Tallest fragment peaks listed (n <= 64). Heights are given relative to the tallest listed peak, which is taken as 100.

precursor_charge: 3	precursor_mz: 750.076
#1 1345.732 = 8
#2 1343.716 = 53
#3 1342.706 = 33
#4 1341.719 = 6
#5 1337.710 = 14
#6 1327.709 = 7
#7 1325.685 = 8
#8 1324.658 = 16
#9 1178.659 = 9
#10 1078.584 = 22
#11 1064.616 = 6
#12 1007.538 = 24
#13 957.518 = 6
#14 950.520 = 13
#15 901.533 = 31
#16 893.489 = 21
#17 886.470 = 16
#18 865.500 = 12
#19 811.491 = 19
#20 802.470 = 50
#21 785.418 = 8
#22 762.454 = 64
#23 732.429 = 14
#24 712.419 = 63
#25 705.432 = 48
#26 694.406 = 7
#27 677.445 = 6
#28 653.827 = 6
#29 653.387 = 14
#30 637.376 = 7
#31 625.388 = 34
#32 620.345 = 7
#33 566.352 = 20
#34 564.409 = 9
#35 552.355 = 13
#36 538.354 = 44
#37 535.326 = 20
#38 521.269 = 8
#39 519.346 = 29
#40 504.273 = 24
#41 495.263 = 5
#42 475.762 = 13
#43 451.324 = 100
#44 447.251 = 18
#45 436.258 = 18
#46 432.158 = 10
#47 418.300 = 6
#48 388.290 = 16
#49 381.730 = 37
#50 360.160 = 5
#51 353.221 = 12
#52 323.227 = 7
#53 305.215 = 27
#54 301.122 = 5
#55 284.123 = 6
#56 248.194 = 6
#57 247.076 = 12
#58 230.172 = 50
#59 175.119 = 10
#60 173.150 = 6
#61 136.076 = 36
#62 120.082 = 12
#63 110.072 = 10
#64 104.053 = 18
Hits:
1. [+304.2071]-LTPGEVYNLATC[+57.0215]SSK[+304.2071] (0.99)
Modifications: a TMTpro tag on the N-terminus, carbamidomethylation on C12 and a TMTpro tag on K15 | Share of listed intensity explained: 33% | Protein match: Neuronal pentraxin-1 (Nptx1, Q62443) | Protein positions: 386-400 | Organism: Mus musculus | Stretches of unproven order: P3-E5
What each peak is: y1 (451.324); y2 (538.354); y3 (625.388); y4 (785.418); y5 (886.470); y6 (957.518); b1 (418.300); b2 (519.346); b5 (802.470); b6 (901.533); b7 (1064.616); b8 (1178.659); b10-NH3 (1345.732); internal-PGE (284.123); immonium Y (136.076); whole tag (305.215)

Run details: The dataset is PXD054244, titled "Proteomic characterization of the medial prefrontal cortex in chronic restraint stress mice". Organism: Mus musculus. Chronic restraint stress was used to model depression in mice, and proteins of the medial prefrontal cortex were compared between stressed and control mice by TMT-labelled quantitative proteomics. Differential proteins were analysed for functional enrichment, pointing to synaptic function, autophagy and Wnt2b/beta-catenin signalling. Recorded for this sample: material: medial prefrontal cortex. Cleaved with trypsin. The data come from Orbitrap Fusion Lumos.